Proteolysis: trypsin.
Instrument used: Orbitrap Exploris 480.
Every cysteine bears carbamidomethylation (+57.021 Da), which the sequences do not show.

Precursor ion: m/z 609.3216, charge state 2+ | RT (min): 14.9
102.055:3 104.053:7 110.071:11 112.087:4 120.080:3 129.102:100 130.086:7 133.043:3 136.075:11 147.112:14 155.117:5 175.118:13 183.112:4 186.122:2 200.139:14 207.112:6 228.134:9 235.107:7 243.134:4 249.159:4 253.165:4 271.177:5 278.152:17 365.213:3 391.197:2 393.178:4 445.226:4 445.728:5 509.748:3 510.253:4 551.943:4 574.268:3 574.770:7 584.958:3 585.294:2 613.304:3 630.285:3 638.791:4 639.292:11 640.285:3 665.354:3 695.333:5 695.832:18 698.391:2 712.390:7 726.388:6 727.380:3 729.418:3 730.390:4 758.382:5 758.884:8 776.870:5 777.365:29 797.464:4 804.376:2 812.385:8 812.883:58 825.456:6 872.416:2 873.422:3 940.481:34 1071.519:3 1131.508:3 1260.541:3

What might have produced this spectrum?
NVRDQLVDMK
Match confidence: 99%
Alternative assignments: none found

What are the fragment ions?
129.102 (y1-H2O) | 940.481 (b8) | 278.152 (y2) | 147.112 (y1) | 104.053 (immonium M) | 130.086 (y1-NH3) | 726.388 (b6) | 825.456 (b7) | 393.178 (y3) | 797.464 (a7) | 112.087 (immonium R-NH3) | 1071.519 (b9) | 613.304 (b5) | 186.122 (a2) | 698.391 (a6)

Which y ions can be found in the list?
y1, y2 and y3.

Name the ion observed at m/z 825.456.
m/z 825.456 is due to b7, that is, the first 7 residues (NVRDQLV), charge 1+.